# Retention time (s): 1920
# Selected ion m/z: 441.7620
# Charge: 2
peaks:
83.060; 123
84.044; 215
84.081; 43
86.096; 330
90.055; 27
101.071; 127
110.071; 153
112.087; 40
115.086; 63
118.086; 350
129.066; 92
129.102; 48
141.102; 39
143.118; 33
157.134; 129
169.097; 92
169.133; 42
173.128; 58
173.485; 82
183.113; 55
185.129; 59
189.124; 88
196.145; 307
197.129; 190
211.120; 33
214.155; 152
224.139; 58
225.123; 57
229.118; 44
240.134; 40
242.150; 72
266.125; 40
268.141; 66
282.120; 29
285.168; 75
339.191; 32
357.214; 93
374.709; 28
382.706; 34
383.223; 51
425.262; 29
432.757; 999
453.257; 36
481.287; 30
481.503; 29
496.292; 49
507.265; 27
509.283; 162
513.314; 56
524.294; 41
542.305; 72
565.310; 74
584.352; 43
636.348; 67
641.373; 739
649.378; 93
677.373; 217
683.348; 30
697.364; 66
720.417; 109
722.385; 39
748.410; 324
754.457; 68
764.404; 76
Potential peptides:
1. QLGARPAAV (99%)
PTMs: none; Calculated mass: 881.5083 Da; Mass error: +1.3 ppm; Backbone bonds with an ion: 7 of 8; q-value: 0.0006; Source protein: Non-homologous end joining factor IFFO1 (IFFO1, Q0D2I5); Position in protein: 140-148; Protein's organism: Homo sapiens; Observed mass: 881.509 Da
Interpreted peaks: Q-NH3 immonium (84.044) | L/I immonium (86.096) | a_1 (101.071) | R-NH3 immonium (112.087) | y_1 (118.086) | int(GA) (129.066) | int(PA-CO) (141.102) | int(PA) (169.097) | y_2 (189.124) | a_2 (214.155) | b_2-H2O (224.139) | b_2-NH3 (225.123) | int(PAA) (240.134) | b_2 (242.150) | int(GAR) (285.168) | b_7-NH3++ (339.191) | y_4 (357.214) | b_8-NH3++ (374.709) | b_8++ (383.223) | parent-H2O++ (432.757) | y_5-NH3 (496.292) | b_5-NH3 (509.283) | y_5 (513.314) | y_6 (584.352) | y_7 (641.373) | b_7-NH3 (677.373) | b_8-NH3 (748.410) | y_8 (754.457)

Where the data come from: The sample was sourced from Homo sapiens. Sample details: run type: fraction series; strain: SK-N-MC expressing HLA-A*02:01; material: cells; health: Ewing sarcoma; treatment: interferon gamma; dose: 100 IU/mL; time: 24 h; extract: HLA class I peptides (bb7.2 immunoprecipitation); fraction: 1. Note that the peptides were measured with no protease digestion. How were the spectra acquired? On Orbitrap Fusion, using HCD.